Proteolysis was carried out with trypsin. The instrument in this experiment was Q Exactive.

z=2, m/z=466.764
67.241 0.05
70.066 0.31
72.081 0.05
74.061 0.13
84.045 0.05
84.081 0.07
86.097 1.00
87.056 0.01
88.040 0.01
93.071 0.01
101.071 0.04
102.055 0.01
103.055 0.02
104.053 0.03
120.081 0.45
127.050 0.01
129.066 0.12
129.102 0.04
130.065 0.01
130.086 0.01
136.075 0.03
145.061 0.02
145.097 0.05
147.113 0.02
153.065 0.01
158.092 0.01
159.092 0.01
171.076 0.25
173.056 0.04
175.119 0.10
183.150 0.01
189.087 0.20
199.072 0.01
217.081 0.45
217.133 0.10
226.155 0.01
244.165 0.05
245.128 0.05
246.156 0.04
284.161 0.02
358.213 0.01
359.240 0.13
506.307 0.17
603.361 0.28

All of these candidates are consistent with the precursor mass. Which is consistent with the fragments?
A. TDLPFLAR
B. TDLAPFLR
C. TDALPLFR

A. Matched b and y fragment ions: 6 for A, 3 for B and 2 for C.

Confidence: 0.99
Matched peaks: 70.066 (immonium P) | 74.061 (a1) | 86.097 (immonium L/I) | 88.040 (immonium D) | 120.081 (immonium F) | 158.092 (y1-NH3) | 175.119 (y1) | 189.087 (a2) | 199.072 (b2-H2O) | 217.081 (b2) | 217.133 (internal PF-CO) | 245.128 (internal PF) | 246.156 (y2) | 358.213 (internal LPF) | 359.240 (y3) | 506.307 (y4) | 603.361 (y5)